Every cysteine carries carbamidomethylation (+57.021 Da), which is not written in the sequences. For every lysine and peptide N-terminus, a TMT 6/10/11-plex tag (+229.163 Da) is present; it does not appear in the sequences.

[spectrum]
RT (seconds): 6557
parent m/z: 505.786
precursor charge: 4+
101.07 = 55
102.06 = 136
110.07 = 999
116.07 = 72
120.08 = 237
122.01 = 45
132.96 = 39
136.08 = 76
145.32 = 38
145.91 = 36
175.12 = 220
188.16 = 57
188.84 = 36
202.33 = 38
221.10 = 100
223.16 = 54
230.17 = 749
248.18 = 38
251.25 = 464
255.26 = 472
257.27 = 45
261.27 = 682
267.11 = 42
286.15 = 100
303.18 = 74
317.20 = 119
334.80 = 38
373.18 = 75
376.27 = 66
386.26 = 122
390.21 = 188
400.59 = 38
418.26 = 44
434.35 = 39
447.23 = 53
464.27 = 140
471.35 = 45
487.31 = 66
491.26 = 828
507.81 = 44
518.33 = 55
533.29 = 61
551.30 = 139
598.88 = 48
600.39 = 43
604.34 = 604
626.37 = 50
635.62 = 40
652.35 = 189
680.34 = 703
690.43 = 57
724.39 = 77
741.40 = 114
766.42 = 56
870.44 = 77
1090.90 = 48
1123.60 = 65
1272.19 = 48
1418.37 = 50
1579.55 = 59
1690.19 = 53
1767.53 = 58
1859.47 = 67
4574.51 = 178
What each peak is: 101.07 [Q immonium]; 102.06 [E immonium]; 110.07 [H immonium]; 120.08 [F immonium]; 175.12 [y1]; 230.17 [cleaved tag]; 267.11 [EH internal]; 286.15 [y2-NH3]; 303.18 [y2]; 317.20 [b1]; 373.18 [y3-NH3]; 390.21 [y3]; 464.27 [b2]; 471.35 [IK internal]; 487.31 [KE internal]; 491.26 [y4]; 533.29 [b3-H2O]; 551.30 [b3]; 600.39 [EIK internal]; 604.34 [y5]; 652.35 [a4]; 680.34 [b4]; 741.40 [y6]; 870.44 [y7]
Best candidate: SFSEIKEHLTSQR
Estimated confidence: 99%
PTMs: only the fixed ones | Calculated monoisotopic mass: 2019.1155 Da | Protein match: Uncharacterized protein (MGAL_10B005902, A0A8B6GYD3) | Species: Mytilus galloprovincialis | Order taken from the database: I5-K6

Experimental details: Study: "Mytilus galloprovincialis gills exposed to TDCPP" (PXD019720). Organism of origin: Mytilus galloprovincialis. The sample: run type: fraction series; material: gills; mixed conditions: control, solvent control (acetone) and TDCPP 10 µg/L at 7 and 28 days; extract: high pH reversed-phase peptide fraction; fraction: fraction 7. Proteins were digested with trypsin. Instrument = LTQ Orbitrap Elite.